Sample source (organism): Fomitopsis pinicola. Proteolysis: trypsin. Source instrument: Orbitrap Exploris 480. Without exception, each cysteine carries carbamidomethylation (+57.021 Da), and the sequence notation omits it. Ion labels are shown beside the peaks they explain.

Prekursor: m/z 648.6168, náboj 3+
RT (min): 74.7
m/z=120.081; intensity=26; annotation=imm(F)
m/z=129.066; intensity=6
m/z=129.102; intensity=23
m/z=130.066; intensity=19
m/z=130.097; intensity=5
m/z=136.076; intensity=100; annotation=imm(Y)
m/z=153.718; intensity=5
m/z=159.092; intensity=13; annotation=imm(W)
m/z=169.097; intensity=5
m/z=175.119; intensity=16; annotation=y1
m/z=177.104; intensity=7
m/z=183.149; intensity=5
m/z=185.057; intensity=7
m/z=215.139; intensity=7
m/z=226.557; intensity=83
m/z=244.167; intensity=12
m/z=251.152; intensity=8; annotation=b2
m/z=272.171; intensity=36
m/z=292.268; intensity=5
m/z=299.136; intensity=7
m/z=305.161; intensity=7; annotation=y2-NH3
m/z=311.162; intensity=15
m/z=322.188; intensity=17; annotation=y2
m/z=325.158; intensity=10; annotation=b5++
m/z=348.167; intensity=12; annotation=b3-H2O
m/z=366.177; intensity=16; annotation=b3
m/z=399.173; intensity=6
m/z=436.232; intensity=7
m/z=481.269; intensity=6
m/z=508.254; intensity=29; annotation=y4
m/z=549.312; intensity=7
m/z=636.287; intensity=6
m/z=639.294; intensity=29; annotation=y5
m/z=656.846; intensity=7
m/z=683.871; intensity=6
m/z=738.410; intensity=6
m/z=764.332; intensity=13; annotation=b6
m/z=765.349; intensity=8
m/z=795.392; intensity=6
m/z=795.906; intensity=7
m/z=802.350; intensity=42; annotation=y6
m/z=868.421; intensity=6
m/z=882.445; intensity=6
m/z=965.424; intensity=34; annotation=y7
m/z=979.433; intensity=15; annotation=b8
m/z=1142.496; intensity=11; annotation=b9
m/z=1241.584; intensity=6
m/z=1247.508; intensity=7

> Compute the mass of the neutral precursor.
1942.829 Da, obtained as 3 × (m/z − 1.00728).

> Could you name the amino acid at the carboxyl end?
Arginine, R.

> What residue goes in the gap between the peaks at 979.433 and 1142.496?
The gap amounts to 163.063; the matching residue is tyrosine (Y) at residue mass 163.063.

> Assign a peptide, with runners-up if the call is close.
#1 HLDPWDSQYYMGEFR (confidence 0.99)

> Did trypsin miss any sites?
It has none.

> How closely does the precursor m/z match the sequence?
The calculated m/z equals 648.6176; accordingly, the error equals -1.2 ppm.

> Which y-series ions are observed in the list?
y1, y2, y4, y5, y6 and y7.